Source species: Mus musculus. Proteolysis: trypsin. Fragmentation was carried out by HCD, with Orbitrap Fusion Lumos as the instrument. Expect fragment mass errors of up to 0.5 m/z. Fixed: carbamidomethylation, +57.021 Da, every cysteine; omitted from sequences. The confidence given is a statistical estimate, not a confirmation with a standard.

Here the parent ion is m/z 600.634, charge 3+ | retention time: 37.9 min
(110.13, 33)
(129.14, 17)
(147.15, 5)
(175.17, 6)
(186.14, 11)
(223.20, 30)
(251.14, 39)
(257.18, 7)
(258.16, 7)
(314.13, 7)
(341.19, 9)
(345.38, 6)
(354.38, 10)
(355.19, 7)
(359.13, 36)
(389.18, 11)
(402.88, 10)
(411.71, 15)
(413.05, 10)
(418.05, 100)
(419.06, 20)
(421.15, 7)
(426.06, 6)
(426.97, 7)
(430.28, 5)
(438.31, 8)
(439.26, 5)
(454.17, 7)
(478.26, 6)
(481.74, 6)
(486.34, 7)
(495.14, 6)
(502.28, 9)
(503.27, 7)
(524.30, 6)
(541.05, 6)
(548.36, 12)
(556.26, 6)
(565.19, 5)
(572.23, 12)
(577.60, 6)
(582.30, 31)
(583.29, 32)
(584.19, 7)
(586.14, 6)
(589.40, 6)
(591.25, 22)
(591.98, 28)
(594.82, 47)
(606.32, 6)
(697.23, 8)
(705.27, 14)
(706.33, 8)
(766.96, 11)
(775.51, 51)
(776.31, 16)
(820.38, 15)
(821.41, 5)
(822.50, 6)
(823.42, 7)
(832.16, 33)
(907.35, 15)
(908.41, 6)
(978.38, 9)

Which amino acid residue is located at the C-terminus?
K, lysine.

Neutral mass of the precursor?
Mass (neutral) 1798.880 Da, computed as (m/z − 1.00728) × 3.

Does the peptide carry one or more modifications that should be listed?
Nope.

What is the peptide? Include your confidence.
HLGLGKTDASDSTQNQK
Est. probability: 99%

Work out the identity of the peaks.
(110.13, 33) immonium H
(129.14, 17) none
(147.15, 5) y1
(175.17, 6) none
(186.14, 11) none
(223.20, 30) a2
(251.14, 39) b2
(257.18, 7) y2-H2O
(258.16, 7) y2-NH3
(314.13, 7) none
(341.19, 9) none
(345.38, 6) none
(354.38, 10) b7^2+
(355.19, 7) none
(359.13, 36) none
(389.18, 11) y3
(402.88, 10) b8-H2O^2+
(411.71, 15) b8^2+
(413.05, 10) none
(418.05, 100) none
(419.06, 20) none
(421.15, 7) b4
(426.06, 6) none
(426.97, 7) none
(430.28, 5) none
(438.31, 8) none
(439.26, 5) none
(454.17, 7) y8^2+
(478.26, 6) b5
(481.74, 6) none
(486.34, 7) none
(495.14, 6) none
(502.28, 9) none
(503.27, 7) none
(524.30, 6) none
(541.05, 6) none
(548.36, 12) b11^2+
(556.26, 6) none
(565.19, 5) none
(572.23, 12) none
(577.60, 6) none
(582.30, 31) none
(583.29, 32) none
(584.19, 7) none
(586.14, 6) none
(589.40, 6) none
(591.25, 22) none
(591.98, 28) b12^2+
(594.82, 47) precursor-H2O^3+
(606.32, 6) b6
(697.23, 8) none
(705.27, 14) y6
(706.33, 8) none
(766.96, 11) none
(775.51, 51) y15^2+
(776.31, 16) none
(820.38, 15) y7
(821.41, 5) y7 iso1
(822.50, 6) b8
(823.42, 7) none
(832.16, 33) y16^2+
(907.35, 15) y8
(908.41, 6) y8 iso1
(978.38, 9) y9

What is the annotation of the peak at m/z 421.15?
At m/z 421.15: b4, corresponding to the first 4 residues (HLGL), charge 1+.

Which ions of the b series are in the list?
b2, b4, b5, b6, b7, b8, b11 and b12.

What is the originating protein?
Secreted frizzled-related protein 3 (Frzb, P97401), residues 295 to 311.

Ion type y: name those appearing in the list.
y1, y3, y6, y7, y8, y9, y15 and y16.